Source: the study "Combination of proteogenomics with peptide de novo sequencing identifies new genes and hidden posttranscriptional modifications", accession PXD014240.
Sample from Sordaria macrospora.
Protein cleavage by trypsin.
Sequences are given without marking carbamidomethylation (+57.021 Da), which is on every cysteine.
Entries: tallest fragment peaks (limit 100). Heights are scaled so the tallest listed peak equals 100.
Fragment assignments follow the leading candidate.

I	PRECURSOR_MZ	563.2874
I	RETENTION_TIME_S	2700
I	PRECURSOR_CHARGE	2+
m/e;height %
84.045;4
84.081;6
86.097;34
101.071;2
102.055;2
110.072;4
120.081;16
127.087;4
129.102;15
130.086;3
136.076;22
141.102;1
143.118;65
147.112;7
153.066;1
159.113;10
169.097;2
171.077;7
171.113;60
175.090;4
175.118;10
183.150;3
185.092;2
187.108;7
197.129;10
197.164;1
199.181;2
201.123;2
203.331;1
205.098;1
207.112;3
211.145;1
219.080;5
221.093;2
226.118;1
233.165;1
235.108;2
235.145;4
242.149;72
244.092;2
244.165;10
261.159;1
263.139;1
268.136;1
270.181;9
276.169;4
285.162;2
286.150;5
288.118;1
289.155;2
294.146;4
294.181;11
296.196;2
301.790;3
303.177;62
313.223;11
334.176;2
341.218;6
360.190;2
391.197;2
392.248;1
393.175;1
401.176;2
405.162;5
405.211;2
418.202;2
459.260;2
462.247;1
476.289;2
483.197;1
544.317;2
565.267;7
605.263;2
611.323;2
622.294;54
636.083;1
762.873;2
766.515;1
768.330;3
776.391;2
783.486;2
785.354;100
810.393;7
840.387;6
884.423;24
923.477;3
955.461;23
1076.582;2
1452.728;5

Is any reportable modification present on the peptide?
The answer is no.

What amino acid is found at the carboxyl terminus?
Arginine, i.e. R.

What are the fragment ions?
785.354 (y6), 242.149 (b3), 143.118 (a2), 303.177 (y2), 171.113 (b2), 622.294 (y5), 86.097 (L/I immonium), 884.423 (y7), 955.461 (y8), 136.076 (Y immonium), 120.081 (F immonium), 313.223 (a4), 175.118 (y1), 565.267 (y4), 341.218 (b4), 286.150 (y2-NH3), 235.145 (int VY-CO), 84.045 (Q-NH3 immonium), 768.330 (y6-NH3), 221.093 (int YG), 418.202 (y3), 244.092 (int DQ), 101.071 (Q immonium), 605.263 (y5-NH3), 334.176 (int AVY), 391.197 (int AVYG), 401.176 (y3-NH3), 263.139 (int VY), 205.098 (int GF)

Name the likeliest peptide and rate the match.
GIAVYGFDQR
Estimated confidence: 0.99

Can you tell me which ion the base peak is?
The peak at m/z 785.354 comes from y6, that is, the last 6 residues (YGFDQR), charge 1+.

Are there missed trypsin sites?
Missed cleavages: none.

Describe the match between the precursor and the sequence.
m/z (calc) = 563.2880; error = -1.1 ppm.

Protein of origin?
Serine aminopeptidase S33 domain-containing protein (SMACR_06635, A0A8S8ZP31), residues 55 to 64.